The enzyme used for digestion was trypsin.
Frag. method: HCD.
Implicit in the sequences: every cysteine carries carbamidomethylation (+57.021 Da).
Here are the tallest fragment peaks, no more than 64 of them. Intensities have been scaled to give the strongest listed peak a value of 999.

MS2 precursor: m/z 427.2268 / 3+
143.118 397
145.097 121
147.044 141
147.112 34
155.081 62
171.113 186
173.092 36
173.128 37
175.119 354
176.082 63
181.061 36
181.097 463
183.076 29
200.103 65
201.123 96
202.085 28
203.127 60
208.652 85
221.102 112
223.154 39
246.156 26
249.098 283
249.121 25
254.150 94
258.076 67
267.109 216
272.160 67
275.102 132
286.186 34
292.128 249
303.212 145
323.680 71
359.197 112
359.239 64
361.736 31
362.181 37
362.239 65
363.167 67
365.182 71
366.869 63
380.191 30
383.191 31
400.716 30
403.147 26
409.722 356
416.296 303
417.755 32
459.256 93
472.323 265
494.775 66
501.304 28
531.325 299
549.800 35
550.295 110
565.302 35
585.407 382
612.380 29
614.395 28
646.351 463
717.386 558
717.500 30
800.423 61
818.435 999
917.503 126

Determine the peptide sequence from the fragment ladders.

Precursor m/z 427.2268, charge 3+, neutral mass 1278.659 Da.

The y ladder begins at 19.018 (water plus a proton) and is read from the C-terminus:
y1 175.119: +156.101 = R
y2 303.212: +128.093 = K
y3 416.296: +113.084 = L/I
y4 531.325: +115.029 = D
y5 646.351: +115.026 = D
y6 717.386: +71.035 = A
y7 818.435: +101.049 = T
y8 917.503: +99.068 = V
Final y -> MH+: 362.16 = a stretch of undetermined residues

The b series is read from the N-terminus and starts from a proton (1.007):
b2 292.128: +291.121 = perhaps Q + Y (order unknown)
b3 363.167: +71.039 = A

That gives (291.121 Da)AVTADDLKR; these steps do not settle the rest. Each L may be isoleucine.

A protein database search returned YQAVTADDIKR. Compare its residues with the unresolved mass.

291.121 Da is YQ, whose residues add up to 291.122.
Calculated mass 1278.657 Da; observed 1278.659 Da.

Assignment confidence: 99%
Peak annotations: 143.12 -> int AV-CO; 145.10 -> int TA-CO; 155.08 -> int TA-H2O; 171.11 -> int AV; 173.09 -> int TA; 173.13 -> int VT-CO; 175.12 -> y1; 200.10 -> int QA; 201.12 -> int VT; 208.65 -> y3++; 254.15 -> int AVT-H2O; 272.16 -> int AVT; 275.10 -> b2-NH3; 286.19 -> y2-NH3; 292.13 -> b2; 303.21 -> y2; 323.68 -> y5++; 359.20 -> y6++; 363.17 -> b3; 400.72 -> y7-H2O++; 403.15 -> int TADD; 409.72 -> y7++; 416.30 -> y3; 459.26 -> y8++; 494.78 -> y9++; 531.33 -> y4; 549.80 -> y10-H2O++; 550.30 -> y10-NH3++; 646.35 -> y5; 717.39 -> y6; 800.42 -> y7-H2O; 818.44 -> y7; 917.50 -> y8
Probably mixed in: EHILLAR, charge 2, m/z 426.26; its peaks: 246.16 -> y2; 267.11 -> b2; 359.24 -> y3; 380.19 -> b3; 472.32 -> y4; 585.41 -> y5